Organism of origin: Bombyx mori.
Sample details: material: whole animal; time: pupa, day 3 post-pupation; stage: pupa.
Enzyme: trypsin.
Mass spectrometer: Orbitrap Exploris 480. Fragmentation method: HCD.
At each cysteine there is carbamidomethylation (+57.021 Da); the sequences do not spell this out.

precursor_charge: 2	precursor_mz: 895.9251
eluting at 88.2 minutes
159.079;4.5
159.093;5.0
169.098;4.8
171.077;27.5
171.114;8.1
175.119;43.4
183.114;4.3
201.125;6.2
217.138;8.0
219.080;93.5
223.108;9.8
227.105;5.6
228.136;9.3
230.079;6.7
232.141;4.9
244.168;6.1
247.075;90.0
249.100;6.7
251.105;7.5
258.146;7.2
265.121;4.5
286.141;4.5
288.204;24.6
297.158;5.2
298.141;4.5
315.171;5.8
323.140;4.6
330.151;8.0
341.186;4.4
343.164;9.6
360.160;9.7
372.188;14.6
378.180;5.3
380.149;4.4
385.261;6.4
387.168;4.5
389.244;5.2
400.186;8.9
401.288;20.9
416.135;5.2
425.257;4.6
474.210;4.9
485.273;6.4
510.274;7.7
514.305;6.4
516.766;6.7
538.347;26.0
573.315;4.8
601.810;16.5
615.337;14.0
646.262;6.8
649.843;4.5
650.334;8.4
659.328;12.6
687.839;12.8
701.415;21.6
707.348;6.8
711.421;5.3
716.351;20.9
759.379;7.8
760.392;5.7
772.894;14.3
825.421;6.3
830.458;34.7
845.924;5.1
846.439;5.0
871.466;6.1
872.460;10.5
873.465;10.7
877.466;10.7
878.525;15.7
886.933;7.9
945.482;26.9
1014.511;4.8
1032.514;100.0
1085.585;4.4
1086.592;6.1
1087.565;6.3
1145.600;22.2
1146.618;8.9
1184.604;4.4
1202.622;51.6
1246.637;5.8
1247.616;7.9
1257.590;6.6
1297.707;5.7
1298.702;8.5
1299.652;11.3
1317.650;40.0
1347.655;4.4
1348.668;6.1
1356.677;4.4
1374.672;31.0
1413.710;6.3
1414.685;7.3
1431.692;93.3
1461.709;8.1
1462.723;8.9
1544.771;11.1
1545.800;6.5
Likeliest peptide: DMLGGN[+0.9840]GISDEYHIIR - confident, 99%
Formula: C76H119N21O27S; Monoisotopic mass: 1789.8305 Da; Precursor mass error: +2.9 ppm; Bonds covered: 14 of 15; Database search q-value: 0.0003; Protein match: glutaryl-CoA dehydrogenase (ETF) (A0A8R2AUB7); Protein's organism: Bombyx mori; Residues the ladder does not order: D1-M2
Peak annotations: 171.114 = internal-LG, 175.119 = y1, 183.114 = internal-IS-H2O, 201.125 = internal-IS, 219.080 = a2, 228.136 = internal-LGG, 230.079 = internal-GGN[+0.9840], 247.075 = b2, 258.146 = internal-GIS, 286.141 = internal-N[+0.9840]GI, 288.204 = y2, 343.164 = internal-LGGN[+0.9840], 360.160 = b3, 401.288 = y3, 516.766 = y8^2, 538.347 = y4, 601.810 = y10^2, 659.328 = y11^2, 687.839 = y12^2, 701.415 = y5, 707.348 = y13-H2O^2, 716.351 = y13^2, 772.894 = y14^2, 830.458 = y6, 945.482 = y7, 1014.511 = y8-H2O, 1032.514 = y8, 1145.600 = y9, 1184.604 = y10-H2O, 1202.622 = y10, 1317.650 = y11, 1374.672 = y12, 1431.692 = y13, 1544.771 = y14